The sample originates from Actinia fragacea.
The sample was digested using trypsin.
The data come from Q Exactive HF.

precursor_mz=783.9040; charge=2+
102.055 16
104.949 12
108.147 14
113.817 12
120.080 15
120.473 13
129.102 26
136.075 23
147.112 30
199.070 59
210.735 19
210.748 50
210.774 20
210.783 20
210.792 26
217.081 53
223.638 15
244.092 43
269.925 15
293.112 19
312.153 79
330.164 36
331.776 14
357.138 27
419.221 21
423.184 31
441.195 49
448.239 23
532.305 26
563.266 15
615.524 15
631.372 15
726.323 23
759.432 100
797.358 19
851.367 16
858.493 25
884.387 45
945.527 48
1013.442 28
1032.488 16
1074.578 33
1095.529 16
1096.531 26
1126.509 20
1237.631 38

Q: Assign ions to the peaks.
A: y1 +K (147.11), y4 +QGS (419.22), y5 +L (532.31), y6 +V (631.37), y8 +GA (759.43), y9 +V (858.49), y10 +S (945.53), y11 +E (1074.58), y12 +Y (1237.63), b2 +DT (217.08), b3 +L (330.16), y1-H2O (129.10), b2-H2O (199.07), b3-H2O (312.15), int(YE) (293.11), immonium E (102.06), immonium Y (136.08)

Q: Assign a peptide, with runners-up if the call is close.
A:
* DTLYESVGAVLQGSK - near certain

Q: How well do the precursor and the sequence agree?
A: m/z (calc) = 783.9041; error = -0.2 ppm.

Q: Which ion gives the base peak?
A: The signal at m/z 759.432 corresponds to y8, namely the last 8 residues (GAVLQGSK), charge 1+.